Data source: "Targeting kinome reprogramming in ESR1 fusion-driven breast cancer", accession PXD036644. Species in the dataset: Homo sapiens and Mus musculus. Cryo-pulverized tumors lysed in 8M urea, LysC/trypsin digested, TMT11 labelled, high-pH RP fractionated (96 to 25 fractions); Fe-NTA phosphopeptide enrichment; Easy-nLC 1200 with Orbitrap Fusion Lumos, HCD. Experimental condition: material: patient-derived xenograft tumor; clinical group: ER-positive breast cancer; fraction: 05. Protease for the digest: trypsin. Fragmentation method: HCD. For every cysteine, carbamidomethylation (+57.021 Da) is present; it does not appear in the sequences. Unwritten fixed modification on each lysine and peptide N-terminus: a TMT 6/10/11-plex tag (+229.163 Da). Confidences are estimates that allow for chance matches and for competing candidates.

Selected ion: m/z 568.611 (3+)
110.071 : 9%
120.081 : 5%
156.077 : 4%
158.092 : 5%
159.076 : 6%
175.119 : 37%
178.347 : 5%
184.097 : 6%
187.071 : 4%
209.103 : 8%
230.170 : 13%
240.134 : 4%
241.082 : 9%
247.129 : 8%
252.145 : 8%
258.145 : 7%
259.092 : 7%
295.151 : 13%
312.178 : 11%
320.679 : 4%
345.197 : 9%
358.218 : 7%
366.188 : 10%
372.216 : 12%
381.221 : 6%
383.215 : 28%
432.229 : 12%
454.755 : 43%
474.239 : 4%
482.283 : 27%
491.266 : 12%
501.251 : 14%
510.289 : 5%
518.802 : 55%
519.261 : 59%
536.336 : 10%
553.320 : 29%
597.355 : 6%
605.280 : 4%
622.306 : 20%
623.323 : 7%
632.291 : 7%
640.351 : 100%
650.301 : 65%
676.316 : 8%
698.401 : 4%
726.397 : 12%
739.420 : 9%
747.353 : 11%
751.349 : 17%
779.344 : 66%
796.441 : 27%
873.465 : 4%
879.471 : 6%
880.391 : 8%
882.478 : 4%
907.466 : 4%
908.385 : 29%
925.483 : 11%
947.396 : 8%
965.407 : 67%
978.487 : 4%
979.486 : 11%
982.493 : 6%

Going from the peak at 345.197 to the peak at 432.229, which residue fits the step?
Measured gap 87.032 versus residue mass 87.032: a match to serine (S).

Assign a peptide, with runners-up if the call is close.
DSSMEEGVSAVAHR
Probability correct: 99%

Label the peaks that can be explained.
640.351: y_6 | 965.407: b_7 | 779.344: b_5 | 650.301: b_4 | 519.261: b_3 | 175.119: y_1 | 553.320: y_5 | 908.385: b_6 | 383.215: y_3 | 482.283: y_4 | 796.441: y_8 | 622.306: a_4 | 751.349: a_5 | 501.251: b_3-H2O | 230.170: whole tag | 295.151: y_2-NH3 | 491.266: a_3 | 432.229: b_2 | 925.483: y_9 | 312.178: y_2 | 366.188: y_3-NH3 | 739.420: y_7 | 110.071: H immonium | 241.082: EE-H2O internal | 345.197: b_1 | 880.391: a_6 | 209.103: AH internal | 947.396: b_7-H2O | 623.323: y_6-NH3 | 259.092: EE internal | 632.291: b_4-H2O | 258.145: VSA internal | 159.076: SA internal | 158.092: y_1-NH3 | 187.071: EG internal | 320.679: y_6²⁺ | 240.134: VSA-H2O internal | 907.466: y_9-H2O

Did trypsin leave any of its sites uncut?
No missed sites.

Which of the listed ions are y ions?
y1, y2, y3, y4, y5, y6, y7, y8 and y9.

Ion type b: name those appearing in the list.
b1, b2, b3, b4, b5, b6 and b7.